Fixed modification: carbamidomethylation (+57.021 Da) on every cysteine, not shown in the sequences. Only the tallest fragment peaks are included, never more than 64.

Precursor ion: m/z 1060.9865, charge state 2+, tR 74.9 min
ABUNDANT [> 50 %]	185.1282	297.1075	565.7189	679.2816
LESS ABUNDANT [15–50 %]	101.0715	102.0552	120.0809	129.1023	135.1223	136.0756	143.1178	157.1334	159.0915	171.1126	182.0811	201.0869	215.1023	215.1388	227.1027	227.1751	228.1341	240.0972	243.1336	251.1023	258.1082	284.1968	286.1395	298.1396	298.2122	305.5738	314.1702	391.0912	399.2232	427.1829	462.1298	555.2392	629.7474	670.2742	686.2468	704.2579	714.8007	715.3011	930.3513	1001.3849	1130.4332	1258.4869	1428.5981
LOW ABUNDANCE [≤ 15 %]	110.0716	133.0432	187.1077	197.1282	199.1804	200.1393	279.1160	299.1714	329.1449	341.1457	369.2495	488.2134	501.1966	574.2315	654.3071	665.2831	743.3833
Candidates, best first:
1) ELACDDPEAEQVALLAVDY (secure)
Chemical formula: C91H141N21O35S
Theoretical neutral mass: 2119.9620 Da
Precursor mass error: -1.7 ppm
Matched intensity: 43%
Peaks accounted for:
y1+ +Y: 182.0811
y2+ +D: 297.1075
b2+ +EL: 243.1336
b3+ +A: 314.1702
b6+ +CDD: 704.2579
b8+ +PE: 930.3513
b9+ +A: 1001.3849
b10+ +E: 1130.4332
b11+ +Q: 1258.4869
b13+ +VA: 1428.5981
b6-H2O+: 686.2468
a1+: 102.0552
a2+: 215.1388
int(VAL): 284.1968
int(AVD): 286.1395
int(PEA): 298.1396
int(ALL): 298.2122
int(QVA): 299.1714
int(AEQ): 329.1449
int(ALLA): 369.2495
int(CDD): 391.0912
int(LAVD): 399.2232
int(PEAE): 427.1829
int(ACDD): 462.1298
int(PEAEQ): 555.2392
int(PEAEQV): 654.3071
imm Q: 101.0715
imm C(cam): 133.0432
imm Y: 136.0756

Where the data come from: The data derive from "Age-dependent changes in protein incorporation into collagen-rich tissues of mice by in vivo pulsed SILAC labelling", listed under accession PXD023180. This one is from Mus musculus. Male mice were fed a heavy-lysine SILAC diet for 3-week pulses at different ages (weaning to 7 weeks, with or without a 3-week light chase; 12–15 weeks; 42–45 weeks). The study measured new protein incorporation into cartilage, bone, skin and plasma to follow proteome turnover during skeletal growth and ageing. Conditions of this sample: treatment: pulsed SILAC heavy lysine diet. Digestion of the proteins employed trypsin. Peptides were fragmented with HCD.